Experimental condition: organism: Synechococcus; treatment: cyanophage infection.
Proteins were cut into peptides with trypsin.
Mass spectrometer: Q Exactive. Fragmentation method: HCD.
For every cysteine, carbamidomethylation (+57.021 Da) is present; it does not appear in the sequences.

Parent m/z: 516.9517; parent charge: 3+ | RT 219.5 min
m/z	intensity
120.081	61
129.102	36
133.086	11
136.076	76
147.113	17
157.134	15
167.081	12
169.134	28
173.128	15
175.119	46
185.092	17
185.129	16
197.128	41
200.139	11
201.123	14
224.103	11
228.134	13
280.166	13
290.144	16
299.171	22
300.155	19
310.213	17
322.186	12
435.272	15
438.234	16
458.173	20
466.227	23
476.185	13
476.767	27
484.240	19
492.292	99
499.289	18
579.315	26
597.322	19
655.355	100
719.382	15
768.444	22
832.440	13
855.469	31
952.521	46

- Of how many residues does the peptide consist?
  Residues: 14.

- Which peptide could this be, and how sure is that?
  #1 EGTPVLPSIYGLFR	very high, 99%

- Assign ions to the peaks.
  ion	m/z
F immonium	120.081
Y immonium	136.076
internal PS-H2O	167.081
internal PV-CO	169.134
internal SI-CO	173.128
y1	175.119
internal PS	185.092
internal PV	197.128
internal SI	201.123
internal PVL	310.213
y2	322.186
y3	435.272
b5-H2O	466.227
y8^2	476.767
b5	484.240
y4	492.292
b6-H2O	579.315
b6	597.322
y5	655.355
y6	768.444
y7	855.469
y8	952.521